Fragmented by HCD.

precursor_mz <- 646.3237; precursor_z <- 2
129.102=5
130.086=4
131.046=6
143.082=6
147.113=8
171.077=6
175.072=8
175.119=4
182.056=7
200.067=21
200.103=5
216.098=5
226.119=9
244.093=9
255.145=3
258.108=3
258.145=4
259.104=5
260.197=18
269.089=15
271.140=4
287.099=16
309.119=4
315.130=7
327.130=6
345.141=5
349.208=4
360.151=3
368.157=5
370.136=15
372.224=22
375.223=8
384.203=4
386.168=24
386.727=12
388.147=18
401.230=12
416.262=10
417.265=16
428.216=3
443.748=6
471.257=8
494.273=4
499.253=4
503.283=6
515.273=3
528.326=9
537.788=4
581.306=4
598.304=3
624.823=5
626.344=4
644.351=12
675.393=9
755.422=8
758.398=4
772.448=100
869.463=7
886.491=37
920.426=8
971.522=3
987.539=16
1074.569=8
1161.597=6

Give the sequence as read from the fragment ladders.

Neutral precursor mass: 1290.633 Da, from m/z 646.3237 at charge 2+.

Reading the y ions from the C-terminus, with water plus a proton (19.018) as the start:
y1 147.113: +128.095 = K
y3 372.224: +225.111 = a mass that would fit P + Q
y4 528.326: +156.102 = R
y5 675.393: +147.067 = F
y6 772.448: +97.055 = P
y7 886.491: +114.043 = N
y8 987.539: +101.048 = T
y9 1074.569: +87.030 = S
y10 1161.597: +87.028 = S
The whole peptide (MH+) lies 130.04 above the last y ion, matching S with the terminal +43.01

Series: b; read from: N-terminus; start: a proton (1.007):
b1 131.046: +130.039 = S with the terminal +43.01
b(n) 920.426: +789.380 = an unread stretch
Subtract the last b ion from the whole peptide (MH+, less water): 353.20 = an unread stretch

Combined: [Carbamyl]-SSSTNPFR[225.111]K. These steps give only the mass of each gap.

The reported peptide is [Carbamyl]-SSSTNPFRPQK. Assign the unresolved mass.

225.111 Da is PQ, whose residues add up to 225.111.
Its calculated mass is 1290.632 Da, and the precursor gives 1290.633.

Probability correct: 99%
Fragment matches: 129.102 [y1-H2O] | 130.086 [y1-NH3] | 131.046 [b1] | 147.113 [y1] | 175.072 [int. SS] | 200.067 [b2-H2O] | 216.098 [int. TN] | 226.119 [int. PQ] | 258.145 [y2-NH3] | 287.099 [b3-H2O] | 372.224 [y3] | 386.727 [y6²⁺] | 388.147 [b4-H2O] | 401.230 [int. PFR] | 443.748 [y7²⁺] | 494.273 [y8²⁺] | 515.273 [int. NPFR] | 528.326 [y4] | 537.788 [y9²⁺] | 581.306 [y10²⁺] | 626.344 [int. PFRPQ] | 675.393 [y5] | 755.422 [y6-NH3] | 772.448 [y6] | 869.463 [y7-NH3] | 886.491 [y7] | 920.426 [b8] | 987.539 [y8] | 1074.569 [y9] | 1161.597 [y10]